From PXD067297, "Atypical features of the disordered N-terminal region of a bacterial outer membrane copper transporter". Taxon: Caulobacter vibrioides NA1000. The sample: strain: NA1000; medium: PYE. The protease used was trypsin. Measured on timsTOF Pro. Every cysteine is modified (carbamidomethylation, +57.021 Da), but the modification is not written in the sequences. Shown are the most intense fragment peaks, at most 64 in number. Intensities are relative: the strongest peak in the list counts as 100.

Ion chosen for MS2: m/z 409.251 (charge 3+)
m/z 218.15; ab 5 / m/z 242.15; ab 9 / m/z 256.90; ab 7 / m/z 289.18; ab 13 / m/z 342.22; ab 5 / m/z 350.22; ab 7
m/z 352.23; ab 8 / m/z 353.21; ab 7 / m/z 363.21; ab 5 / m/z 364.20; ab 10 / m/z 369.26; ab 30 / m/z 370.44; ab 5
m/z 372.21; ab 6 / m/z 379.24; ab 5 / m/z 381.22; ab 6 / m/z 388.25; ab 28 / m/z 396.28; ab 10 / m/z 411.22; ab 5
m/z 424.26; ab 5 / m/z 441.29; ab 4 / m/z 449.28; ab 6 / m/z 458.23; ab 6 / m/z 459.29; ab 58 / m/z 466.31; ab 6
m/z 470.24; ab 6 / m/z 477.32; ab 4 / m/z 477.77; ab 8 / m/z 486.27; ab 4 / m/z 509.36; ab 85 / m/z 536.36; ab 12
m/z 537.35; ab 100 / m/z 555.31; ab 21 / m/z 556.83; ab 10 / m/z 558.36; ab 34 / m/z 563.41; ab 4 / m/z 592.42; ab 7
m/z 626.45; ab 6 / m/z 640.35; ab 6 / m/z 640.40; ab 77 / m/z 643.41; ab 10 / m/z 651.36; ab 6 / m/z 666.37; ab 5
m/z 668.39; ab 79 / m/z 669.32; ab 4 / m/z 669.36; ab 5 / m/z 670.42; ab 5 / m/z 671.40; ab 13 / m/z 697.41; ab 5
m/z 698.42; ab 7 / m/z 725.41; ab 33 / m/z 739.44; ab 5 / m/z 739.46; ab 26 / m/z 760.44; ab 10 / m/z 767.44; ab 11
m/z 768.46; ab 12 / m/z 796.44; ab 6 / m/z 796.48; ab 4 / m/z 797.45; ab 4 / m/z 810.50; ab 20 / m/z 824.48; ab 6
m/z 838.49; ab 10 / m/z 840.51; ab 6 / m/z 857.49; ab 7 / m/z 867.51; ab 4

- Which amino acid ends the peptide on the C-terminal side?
  Lysine [K].

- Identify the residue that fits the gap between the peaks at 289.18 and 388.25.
  The difference is 99.07, which corresponds to valine (V), residue mass 99.07.

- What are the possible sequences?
  LVRPAMVAVAAK
Chance of being right: 0.99
Next best: none close

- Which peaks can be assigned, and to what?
  y2 = 218.15 | int AVA = 242.15 | y3 = 289.18 | b3-NH3 = 352.23 | b3 = 369.26 | y8-NH3++ = 372.21 | y4 = 388.25 | b4-NH3 = 449.28 | y5 = 459.29 | b4 = 466.31 | a5 = 509.36 | b5 = 537.35 | y11++ = 556.83 | y6 = 558.36 | a6 = 640.40 | b6-NH3 = 651.36 | b6 = 668.39 | a7 = 739.46 | y8 = 760.44 | b7 = 767.44 | a8 = 810.50 | b8 = 838.49 | y9 = 857.49

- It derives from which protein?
  Protein GrpE (grpE, B8GXP4), residues 161 to 172.

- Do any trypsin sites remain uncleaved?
  No missed sites.

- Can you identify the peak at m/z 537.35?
  The ion b5 accounts for m/z 537.35: the first 5 residues (LVRPA), charge 1+.